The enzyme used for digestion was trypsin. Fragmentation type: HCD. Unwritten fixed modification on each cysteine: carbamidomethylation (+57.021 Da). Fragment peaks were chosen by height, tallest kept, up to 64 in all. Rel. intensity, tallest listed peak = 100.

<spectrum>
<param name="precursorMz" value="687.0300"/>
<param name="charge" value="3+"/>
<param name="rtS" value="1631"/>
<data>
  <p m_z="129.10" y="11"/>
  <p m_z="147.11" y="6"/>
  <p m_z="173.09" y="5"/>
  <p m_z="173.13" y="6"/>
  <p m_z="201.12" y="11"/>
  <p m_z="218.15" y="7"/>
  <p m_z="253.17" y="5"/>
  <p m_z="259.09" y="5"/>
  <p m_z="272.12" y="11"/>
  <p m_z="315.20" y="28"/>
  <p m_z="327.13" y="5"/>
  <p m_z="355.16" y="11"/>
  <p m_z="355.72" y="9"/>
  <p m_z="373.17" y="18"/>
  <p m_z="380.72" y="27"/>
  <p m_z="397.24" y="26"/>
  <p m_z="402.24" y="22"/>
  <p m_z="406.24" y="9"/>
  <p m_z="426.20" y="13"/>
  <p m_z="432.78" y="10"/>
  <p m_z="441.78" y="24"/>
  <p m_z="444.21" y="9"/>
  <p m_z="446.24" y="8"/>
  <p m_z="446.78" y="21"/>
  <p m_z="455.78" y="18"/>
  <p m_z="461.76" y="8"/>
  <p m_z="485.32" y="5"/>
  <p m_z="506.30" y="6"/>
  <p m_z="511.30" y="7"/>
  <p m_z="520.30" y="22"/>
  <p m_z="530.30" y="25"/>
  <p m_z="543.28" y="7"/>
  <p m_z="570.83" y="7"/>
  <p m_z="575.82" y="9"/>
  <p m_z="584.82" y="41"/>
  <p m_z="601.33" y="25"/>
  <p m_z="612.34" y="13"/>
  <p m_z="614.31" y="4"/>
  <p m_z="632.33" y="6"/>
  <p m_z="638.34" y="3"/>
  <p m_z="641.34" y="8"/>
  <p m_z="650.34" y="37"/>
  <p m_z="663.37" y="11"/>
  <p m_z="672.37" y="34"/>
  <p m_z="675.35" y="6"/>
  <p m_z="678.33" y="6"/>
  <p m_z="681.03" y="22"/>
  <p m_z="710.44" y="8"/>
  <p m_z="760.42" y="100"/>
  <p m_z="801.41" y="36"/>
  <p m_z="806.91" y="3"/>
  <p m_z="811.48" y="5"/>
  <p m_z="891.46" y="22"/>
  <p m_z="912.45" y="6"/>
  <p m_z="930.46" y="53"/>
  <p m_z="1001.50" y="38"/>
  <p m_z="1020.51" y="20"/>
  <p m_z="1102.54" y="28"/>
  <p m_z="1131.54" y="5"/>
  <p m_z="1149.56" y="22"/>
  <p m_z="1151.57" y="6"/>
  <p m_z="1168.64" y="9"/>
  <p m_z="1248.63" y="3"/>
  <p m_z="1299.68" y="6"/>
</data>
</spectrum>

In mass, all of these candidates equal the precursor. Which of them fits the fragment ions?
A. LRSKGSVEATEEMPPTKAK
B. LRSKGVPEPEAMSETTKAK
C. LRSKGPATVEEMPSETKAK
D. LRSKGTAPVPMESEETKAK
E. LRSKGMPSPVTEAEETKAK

The answer is LRSKGPATVEEMPSETKAK, option C. Matched b and y ion counts: 4 for A, 4 for B, 22 for C, 9 for D and 4 for E.

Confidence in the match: 90%
Ion assignments:
129.10,y1-H2O
147.11,y1
173.09,AT internal
201.12,y2-NH3
218.15,y2
253.17,b2-NH3
259.09,EE internal
355.72,b7++
380.72,y7++
397.24,b8-H2O++
406.24,b8++
446.24,y8++
446.78,b9-H2O++
455.78,b9++
485.32,b4
511.30,b10-H2O++
520.30,b10++
543.28,PSETK internal
575.82,b11-H2O++
584.82,b11++
641.34,b12-H2O++
650.34,b12++
663.37,y6
681.03,precursor-H2O+++
710.44,b7
760.42,y7
806.91,b15++
811.48,b8
891.46,y8
1020.51,y9
1131.54,y10-H2O
1149.56,y10
1168.64,b11
1248.63,y11
1299.68,b12